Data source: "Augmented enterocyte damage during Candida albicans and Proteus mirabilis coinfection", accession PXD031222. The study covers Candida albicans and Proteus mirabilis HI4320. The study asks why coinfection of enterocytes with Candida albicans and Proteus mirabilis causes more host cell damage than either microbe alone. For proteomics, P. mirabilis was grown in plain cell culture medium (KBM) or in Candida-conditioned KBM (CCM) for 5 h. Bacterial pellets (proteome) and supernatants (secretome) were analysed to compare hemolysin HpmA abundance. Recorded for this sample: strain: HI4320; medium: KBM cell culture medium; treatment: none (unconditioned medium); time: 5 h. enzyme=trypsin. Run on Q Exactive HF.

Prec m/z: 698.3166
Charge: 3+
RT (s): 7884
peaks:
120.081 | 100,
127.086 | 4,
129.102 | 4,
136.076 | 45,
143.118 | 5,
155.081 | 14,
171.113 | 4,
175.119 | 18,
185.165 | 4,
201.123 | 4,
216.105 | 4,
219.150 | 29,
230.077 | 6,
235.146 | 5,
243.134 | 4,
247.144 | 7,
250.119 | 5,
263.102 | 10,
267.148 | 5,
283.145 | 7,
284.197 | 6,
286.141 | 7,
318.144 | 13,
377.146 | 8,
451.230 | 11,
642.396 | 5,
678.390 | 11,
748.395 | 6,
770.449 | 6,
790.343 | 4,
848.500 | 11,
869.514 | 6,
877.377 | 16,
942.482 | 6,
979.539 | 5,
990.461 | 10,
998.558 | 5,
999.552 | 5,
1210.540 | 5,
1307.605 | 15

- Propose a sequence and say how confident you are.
  VFFDNYPGYLSSHDFER
Probability correct: 99%
Other contenders: -

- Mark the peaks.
  175.119: y1
451.230: y3
790.343: y6
877.377: y7
990.461: y8
1210.540: y10
1307.605: y11
247.144: b2
219.150: a2
127.086: int(PG-CO)
155.081: int(PG)
201.123: int(LS)
230.077: int(DN)
263.102: int(FD)
318.144: int(YPG)
377.146: int(FDN)
120.081: Imm-F
136.076: Imm-Y

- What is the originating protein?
  HIT domain-containing protein (PMI1456, B4EX91, Proteus mirabilis), residues 120 to 136.